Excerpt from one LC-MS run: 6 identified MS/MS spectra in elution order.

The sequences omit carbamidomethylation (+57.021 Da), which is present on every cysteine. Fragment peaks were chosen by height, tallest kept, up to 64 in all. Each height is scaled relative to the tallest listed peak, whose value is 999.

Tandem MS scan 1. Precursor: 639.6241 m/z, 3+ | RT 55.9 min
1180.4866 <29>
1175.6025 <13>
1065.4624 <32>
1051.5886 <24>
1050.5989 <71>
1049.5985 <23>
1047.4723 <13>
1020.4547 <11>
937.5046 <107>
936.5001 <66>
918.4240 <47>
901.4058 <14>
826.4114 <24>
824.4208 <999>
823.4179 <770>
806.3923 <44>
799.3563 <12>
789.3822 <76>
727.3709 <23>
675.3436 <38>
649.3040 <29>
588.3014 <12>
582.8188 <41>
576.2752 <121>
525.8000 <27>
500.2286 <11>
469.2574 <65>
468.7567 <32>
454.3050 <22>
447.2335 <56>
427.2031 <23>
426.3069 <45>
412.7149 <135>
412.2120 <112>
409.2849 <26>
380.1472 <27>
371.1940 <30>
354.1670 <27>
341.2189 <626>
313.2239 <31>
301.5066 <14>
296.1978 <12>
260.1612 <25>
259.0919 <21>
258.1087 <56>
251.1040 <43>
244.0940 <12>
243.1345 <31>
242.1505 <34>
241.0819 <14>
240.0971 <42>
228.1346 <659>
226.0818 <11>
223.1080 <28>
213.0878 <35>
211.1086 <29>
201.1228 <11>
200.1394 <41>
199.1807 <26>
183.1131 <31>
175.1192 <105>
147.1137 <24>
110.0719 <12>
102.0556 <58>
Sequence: QEIEQGNAEENVENASR, probability 90%
From protein: Zinc finger protein 407 (ZNF407, A0A8V0XA53)
Fragment assignments: 102.0556: imm. E, 175.1192: y1, 240.0971: b2-H2O, 241.0819: b2-NH3, 258.1087: b2, 354.1670: b3-NH3, 371.1940: b3, 447.2335: y4, 500.2286: b4, 576.2752: y5, 675.3436: y6, 789.3822: y7, 799.3563: b7, 901.4058: y8-NH3, 918.4240: y8, 1047.4723: y9

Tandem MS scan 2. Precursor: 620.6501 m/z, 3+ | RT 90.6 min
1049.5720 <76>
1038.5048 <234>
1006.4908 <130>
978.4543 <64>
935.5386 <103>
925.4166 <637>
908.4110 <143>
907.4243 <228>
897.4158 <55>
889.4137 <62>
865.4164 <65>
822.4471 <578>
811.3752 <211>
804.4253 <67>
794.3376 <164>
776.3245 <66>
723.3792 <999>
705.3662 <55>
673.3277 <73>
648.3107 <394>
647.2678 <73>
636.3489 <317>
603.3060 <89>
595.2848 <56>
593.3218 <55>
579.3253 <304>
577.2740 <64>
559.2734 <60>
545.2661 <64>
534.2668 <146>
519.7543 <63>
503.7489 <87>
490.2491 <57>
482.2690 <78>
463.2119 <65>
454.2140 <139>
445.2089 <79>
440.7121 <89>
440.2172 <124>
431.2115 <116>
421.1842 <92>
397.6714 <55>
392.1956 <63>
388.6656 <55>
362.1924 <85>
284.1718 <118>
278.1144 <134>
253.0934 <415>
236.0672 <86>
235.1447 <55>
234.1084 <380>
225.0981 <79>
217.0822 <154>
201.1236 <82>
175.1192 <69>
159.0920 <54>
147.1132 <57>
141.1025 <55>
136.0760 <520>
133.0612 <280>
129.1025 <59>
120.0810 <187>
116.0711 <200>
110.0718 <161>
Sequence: DHPALNYNIVSGPPTHK, probability 99%
From protein: Serine palmitoyltransferase 1 (SPTLC1, A0A8V0Y257)
Fragment assignments: 110.0718: imm. H, 129.1025: y1-H2O, 136.0760: imm. Y, 147.1132: y1, 225.0981: a2, 253.0934: b2, 278.1144: NY internal, 284.1718: y2, 362.1924: y7 2+, 421.1842: b4, 463.2119: b8 2+, 482.2690: y4, 519.7543: b9 2+, 534.2668: b5, 579.3253: y5, 636.3489: y6, 648.3107: b6, 673.3277: PALNYN internal, 705.3662: y7-H2O, 723.3792: y7, 804.4253: y15 2+, 811.3752: b7, 822.4471: y8, 897.4158: a8, 925.4166: b8, 935.5386: y9, 1038.5048: b9, 1049.5720: y10

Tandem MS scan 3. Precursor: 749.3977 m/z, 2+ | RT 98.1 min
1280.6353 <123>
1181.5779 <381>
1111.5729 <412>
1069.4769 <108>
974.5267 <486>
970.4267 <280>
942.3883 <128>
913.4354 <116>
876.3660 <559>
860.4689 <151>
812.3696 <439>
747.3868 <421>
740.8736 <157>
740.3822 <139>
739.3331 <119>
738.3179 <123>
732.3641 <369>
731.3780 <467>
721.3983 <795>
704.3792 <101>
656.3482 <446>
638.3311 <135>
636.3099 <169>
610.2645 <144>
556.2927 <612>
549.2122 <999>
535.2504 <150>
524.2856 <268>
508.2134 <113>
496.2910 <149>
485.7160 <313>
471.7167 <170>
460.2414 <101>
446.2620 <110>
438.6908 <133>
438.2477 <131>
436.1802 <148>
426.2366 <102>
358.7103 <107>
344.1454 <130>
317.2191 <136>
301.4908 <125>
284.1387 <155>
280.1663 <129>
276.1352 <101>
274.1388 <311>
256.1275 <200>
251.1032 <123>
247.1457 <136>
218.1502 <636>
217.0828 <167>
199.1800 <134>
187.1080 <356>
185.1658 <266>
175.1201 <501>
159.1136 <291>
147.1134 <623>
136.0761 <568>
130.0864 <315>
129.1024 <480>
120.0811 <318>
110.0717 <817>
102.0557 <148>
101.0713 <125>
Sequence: SVSLHNLSVDEVAK, probability 99%
From protein: NADH dehydrogenase [ubiquinone] 1 alpha subcomplex subunit 2 (NDUFA2, A0A8V0YC52)
Fragment assignments: 102.0557: imm. E, 110.0717: imm. H, 129.1024: y1-H2O, 130.0864: y1-NH3, 147.1134: y1, 159.1136: a2, 187.1080: b2, 218.1502: y2, 256.1275: b3-H2O, 274.1388: b3, 317.2191: y3, 344.1454: VDE internal, 446.2620: y4, 496.2910: a5, 524.2856: b5, 556.2927: y10 2+, 638.3311: b6, 656.3482: y12 2+, 740.3822: prec-H2O 2+, 740.8736: prec-NH3 2+, 747.3868: y7, 860.4689: y8, 974.5267: y9, 1111.5729: y10, 1181.5779: b11, 1280.6353: b12

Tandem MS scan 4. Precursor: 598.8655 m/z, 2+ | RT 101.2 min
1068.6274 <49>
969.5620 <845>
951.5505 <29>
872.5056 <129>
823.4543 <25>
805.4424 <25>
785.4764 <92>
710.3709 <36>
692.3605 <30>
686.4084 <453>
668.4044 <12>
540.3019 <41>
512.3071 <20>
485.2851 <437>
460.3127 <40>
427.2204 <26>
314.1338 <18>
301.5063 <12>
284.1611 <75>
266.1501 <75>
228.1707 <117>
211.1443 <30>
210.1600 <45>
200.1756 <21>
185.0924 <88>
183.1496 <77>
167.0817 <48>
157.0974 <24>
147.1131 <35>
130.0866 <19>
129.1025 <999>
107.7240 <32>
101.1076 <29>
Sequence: KVPSVPESLLK, probability 99%
From protein: Large ribosomal subunit protein uL30 (RPL7, Q5ZJ56)
Fragment assignments: 101.1076: a1, 129.1025: y1-H2O, 130.0866: y1-NH3, 147.1131: y1, 157.0974: PS-CO internal, 167.0817: PS-H2O internal, 185.0924: PS internal, 200.1756: a2, 210.1600: b2-H2O, 211.1443: b2-NH3, 228.1707: b2, 266.1501: VPS-H2O internal, 284.1611: VPS internal, 314.1338: PES internal, 427.2204: PESL internal, 460.3127: y4, 485.2851: y9 2+, 540.3019: PESLL internal, 668.4044: y6-H2O, 686.4084: y6, 785.4764: y7, 872.5056: y8, 951.5505: y9-H2O, 969.5620: y9, 1068.6274: y10

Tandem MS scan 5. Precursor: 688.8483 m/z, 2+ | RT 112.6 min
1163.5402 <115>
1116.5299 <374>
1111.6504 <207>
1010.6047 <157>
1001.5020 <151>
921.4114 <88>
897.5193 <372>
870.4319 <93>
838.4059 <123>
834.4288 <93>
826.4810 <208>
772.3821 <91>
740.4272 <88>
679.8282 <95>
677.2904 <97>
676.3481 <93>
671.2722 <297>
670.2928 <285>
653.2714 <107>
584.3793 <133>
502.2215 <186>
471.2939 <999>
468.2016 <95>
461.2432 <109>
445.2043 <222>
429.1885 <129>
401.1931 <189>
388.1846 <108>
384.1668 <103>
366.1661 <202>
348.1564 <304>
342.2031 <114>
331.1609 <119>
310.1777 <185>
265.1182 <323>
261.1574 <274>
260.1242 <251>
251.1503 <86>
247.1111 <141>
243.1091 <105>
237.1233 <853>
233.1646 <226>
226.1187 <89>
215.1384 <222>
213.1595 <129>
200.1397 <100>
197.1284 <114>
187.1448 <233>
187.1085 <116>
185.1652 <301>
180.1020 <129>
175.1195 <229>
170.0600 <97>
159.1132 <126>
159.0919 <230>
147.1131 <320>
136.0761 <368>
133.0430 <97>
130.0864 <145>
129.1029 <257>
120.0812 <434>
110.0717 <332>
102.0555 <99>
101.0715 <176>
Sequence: LFDCTTLEHLK, probability 90%
From protein: Eukaryotic translation initiation factor 3 subunit I (EIF3I, E1C6T8)
Fragment assignments: 102.0555: imm. E, 110.0717: imm. H, 120.0812: imm. F, 129.1029: y1-H2O, 130.0864: y1-NH3, 133.0430: imm. C(cam), 147.1131: y1, 233.1646: a2, 261.1574: b2, 740.4272: y6, 1001.5020: y8, 1116.5299: y9

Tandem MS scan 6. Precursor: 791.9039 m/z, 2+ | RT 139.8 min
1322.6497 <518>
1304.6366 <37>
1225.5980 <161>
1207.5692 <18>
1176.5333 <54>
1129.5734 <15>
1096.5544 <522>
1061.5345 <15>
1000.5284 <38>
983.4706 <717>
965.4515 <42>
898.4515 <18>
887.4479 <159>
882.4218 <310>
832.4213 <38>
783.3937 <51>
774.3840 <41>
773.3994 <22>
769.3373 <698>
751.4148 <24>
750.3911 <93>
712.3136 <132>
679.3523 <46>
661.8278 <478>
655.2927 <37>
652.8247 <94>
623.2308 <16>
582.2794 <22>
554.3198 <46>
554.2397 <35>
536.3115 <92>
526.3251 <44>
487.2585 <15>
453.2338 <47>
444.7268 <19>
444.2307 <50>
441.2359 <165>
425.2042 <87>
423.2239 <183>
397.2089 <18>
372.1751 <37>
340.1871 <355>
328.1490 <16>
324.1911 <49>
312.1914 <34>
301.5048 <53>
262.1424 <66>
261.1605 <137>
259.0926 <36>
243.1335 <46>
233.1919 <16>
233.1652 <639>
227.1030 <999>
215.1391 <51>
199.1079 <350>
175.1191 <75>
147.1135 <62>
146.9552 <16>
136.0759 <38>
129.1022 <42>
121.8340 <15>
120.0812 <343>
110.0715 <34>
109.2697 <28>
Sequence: FIPEITIGGTEYDK, probability 99%
Fragment assignments: 120.0812: imm. F, 129.1022: y1-H2O, 136.0759: imm. Y, 147.1135: y1, 199.1079: PE-CO internal, 215.1391: IT internal, 227.1030: PE internal, 233.1652: a2, 243.1335: EI internal, 261.1605: b2, 262.1424: y2, 340.1871: IPE internal, 425.2042: y3, 441.2359: PEIT internal, 487.2585: b4, 554.3198: PEITI internal, 652.8247: y12-H2O 2+, 655.2927: y5, 661.8278: y12 2+, 712.3136: y6, 769.3373: y7, 783.3937: prec-NH3 2+, 882.4218: y8, 965.4515: y9-H2O, 983.4706: y9, 1096.5544: y10, 1225.5980: y11, 1304.6366: y12-H2O, 1322.6497: y12

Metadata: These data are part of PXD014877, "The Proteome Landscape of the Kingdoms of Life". The sample: organism: Gallus gallus; fraction: high-pH fraction 7. Enzyme: trypsin. Instrument: Q Exactive; fragmentation: HCD.